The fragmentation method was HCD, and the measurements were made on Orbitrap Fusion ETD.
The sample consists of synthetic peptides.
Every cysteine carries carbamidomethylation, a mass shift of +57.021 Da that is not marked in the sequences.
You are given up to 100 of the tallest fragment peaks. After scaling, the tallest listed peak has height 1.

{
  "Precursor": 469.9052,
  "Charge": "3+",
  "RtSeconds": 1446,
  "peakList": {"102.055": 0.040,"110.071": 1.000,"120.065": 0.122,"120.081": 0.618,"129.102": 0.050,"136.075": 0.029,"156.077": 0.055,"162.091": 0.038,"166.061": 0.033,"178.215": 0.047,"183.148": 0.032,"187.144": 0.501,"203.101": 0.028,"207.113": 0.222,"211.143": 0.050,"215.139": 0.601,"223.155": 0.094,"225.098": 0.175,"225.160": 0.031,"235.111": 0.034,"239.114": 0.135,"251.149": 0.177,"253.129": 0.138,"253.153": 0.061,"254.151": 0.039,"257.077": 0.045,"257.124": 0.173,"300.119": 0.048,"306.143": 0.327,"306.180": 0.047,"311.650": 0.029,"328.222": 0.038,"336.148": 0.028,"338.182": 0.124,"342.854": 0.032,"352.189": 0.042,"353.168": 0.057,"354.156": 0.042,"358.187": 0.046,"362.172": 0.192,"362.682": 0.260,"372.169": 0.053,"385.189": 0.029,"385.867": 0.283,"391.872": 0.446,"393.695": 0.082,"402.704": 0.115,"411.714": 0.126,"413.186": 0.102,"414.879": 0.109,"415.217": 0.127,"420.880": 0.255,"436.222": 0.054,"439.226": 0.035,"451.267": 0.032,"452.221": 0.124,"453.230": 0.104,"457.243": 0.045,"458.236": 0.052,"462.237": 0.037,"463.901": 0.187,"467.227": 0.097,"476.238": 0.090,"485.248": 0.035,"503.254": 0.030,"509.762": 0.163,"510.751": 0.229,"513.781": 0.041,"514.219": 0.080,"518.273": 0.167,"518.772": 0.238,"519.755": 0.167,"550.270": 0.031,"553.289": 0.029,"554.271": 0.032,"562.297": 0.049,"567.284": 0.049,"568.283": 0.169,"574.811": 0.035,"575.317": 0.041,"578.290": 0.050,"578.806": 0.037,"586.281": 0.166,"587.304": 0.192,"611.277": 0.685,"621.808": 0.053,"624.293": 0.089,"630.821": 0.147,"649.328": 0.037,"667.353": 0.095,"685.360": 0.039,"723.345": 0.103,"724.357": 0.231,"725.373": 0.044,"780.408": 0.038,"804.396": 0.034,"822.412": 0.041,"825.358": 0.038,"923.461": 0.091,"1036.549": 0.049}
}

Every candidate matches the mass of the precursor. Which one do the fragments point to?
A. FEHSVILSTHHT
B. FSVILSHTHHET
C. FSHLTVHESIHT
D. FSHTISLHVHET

C

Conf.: 99%
Interpreted peaks: 120.065 is y1, 257.124 is y2, 457.243 is y4, 586.281 is y5, 723.345 is y6, 362.172 is y6^2+, 923.461 is y8, 462.237 is y8^2+, 1036.549 is y9, 518.772 is y9^2+, 587.304 is y10^2+, 391.872 is y10^3+, 630.821 is y11^2+, 420.880 is y11^3+, 235.111 is b2, 372.169 is b3, 485.248 is b4, 685.360 is b6, 822.412 is b7, 411.714 is b7^2+, 476.238 is b8^2+, 519.755 is b9^2+, 102.055 is y1-H2O, 239.114 is y2-H2O, 439.226 is y4-H2O, 353.168 is y6-H2O^2+, 804.396 is y7-H2O, 453.230 is y8-H2O^2+, 509.762 is y9-H2O^2+, 578.290 is y10-H2O^2+, 621.808 is y11-H2O^2+, 354.156 is b3-H2O, 568.283 is b5-H2O, 667.353 is b6-H2O, 402.704 is b7-H2O^2+, 467.227 is b8-H2O^2+, 510.751 is b9-H2O^2+, 567.284 is b10-H2O^2+, 207.113 is a2, 463.901 is parent-H2O^3+, 187.144 is internal LT-CO, 215.139 is internal LT, 223.155 is internal HL-CO, 225.098 is internal SH, 251.149 is internal HL, 338.182 is internal SHL, 451.267 is internal HLTV, 110.071 is Imm-H, 120.081 is Imm-F